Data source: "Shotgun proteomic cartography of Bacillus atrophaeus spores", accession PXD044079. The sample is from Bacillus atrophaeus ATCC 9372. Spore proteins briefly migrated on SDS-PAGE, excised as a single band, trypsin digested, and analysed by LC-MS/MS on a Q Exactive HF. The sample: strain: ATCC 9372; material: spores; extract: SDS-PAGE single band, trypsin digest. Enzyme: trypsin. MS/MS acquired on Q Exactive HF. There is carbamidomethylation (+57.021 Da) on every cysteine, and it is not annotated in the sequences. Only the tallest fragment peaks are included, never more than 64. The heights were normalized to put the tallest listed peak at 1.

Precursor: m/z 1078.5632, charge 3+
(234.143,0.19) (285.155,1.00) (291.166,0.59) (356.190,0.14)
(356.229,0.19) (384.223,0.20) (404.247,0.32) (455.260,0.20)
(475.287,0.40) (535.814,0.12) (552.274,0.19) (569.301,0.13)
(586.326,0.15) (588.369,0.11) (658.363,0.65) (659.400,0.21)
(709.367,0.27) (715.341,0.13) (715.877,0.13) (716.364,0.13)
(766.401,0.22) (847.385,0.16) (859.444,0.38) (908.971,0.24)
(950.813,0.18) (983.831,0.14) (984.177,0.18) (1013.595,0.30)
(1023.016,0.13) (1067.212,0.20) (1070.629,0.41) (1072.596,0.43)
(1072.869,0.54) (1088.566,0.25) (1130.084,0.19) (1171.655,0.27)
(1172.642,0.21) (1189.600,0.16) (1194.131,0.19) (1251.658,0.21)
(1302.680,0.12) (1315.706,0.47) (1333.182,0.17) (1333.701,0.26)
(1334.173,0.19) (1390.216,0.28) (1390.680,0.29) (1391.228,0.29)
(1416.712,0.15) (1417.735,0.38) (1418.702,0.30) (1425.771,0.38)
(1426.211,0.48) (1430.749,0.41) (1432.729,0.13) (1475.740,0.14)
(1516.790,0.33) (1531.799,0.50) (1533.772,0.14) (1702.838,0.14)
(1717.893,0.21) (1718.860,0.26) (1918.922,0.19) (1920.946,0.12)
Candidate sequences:
1) VGQVANYDKLTLDVWTDGSTGPKEAIALGSK (confidence 0.99)
Modifications: none | Molecular formula: C143H229N37O48 | Calculated mass: 3232.6616 Da | Precursor mass error: +1.9 ppm | Share of listed intensity explained: 73% | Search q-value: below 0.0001 | Protein: DNA-directed RNA polymerase subunit alpha (rpoA, A0ABM5M3N7) | Residues: 185-215
Fragment matches:
234.14: y2
291.17: y3
404.25: y4
475.29: y5
588.37: y6
659.40: y7
1013.60: y10
1070.63: y11
535.81: y11^2
1171.66: y12
586.33: y12^2
1315.71: y14
658.36: y14^2
1430.75: y15
715.88: y15^2
1531.80: y16
766.40: y16^2
1717.89: y17
859.44: y17^2
908.97: y18^2
1023.02: y20^2
1130.08: y22^2
1194.13: y23^2
1251.66: y24^2
1333.18: y25^2
1390.22: y26^2
285.16: b3
384.22: b4
455.26: b5
569.30: b6
847.39: b8
1088.57: b10
1189.60: b11
1302.68: b12
1417.74: b13
709.37: b13^2
1516.79: b14
1918.92: b17
1416.71: y27-H2O^2
552.27: b6-NH3
715.34: b7-NH3
356.23: a4
1072.87: p-NH3^3
356.19: internal-GQVA